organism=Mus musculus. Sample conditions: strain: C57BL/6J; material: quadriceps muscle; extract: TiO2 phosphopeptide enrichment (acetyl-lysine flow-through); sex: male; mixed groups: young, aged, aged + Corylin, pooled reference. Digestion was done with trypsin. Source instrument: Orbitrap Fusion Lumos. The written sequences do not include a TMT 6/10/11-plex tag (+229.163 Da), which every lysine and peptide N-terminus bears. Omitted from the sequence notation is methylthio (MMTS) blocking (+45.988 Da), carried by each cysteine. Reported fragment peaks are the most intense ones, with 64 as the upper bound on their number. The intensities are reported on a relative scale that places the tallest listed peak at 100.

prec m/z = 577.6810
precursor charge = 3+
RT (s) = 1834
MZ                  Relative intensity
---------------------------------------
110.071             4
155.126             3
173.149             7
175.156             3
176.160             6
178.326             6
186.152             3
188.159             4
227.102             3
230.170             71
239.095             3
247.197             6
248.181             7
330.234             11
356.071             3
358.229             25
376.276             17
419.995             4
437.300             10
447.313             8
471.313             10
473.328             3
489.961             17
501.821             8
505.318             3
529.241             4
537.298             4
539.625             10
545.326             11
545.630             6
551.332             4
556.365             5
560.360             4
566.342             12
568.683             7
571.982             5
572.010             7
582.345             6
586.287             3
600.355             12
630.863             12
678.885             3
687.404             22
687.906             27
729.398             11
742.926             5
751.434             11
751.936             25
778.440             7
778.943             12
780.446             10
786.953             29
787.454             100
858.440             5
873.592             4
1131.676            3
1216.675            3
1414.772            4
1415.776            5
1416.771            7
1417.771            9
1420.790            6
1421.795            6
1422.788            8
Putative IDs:
1. QLEEES(-h2o)KAK - 90%
Modified residues: dehydration on S6
Formula: C68[13C]12H134N15[15N]3O23
Calculated mass: 1730.0183 Da
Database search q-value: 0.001
Neutral mass: 1730.021 Da
Stretches of unproven order: S6-K7
Peaks accounted for: 376.28: y1 | 447.31: y2 | 873.59: y4 | 437.30: y4(2+) | 501.82: y5(2+) | 1131.68: y6 | 566.34: y6(2+) | 630.86: y7(2+) | 687.40: y8(2+) | 358.23: b1 | 471.31: b2 | 600.36: b3 | 729.40: b4 | 858.44: b5 | 678.89: y8-NH3(2+) | 582.35: b3-H2O | 330.23: a1 | 572.01: precursor-NH3(3+) | 230.17: whole tag | 687.91: y8(2+)+i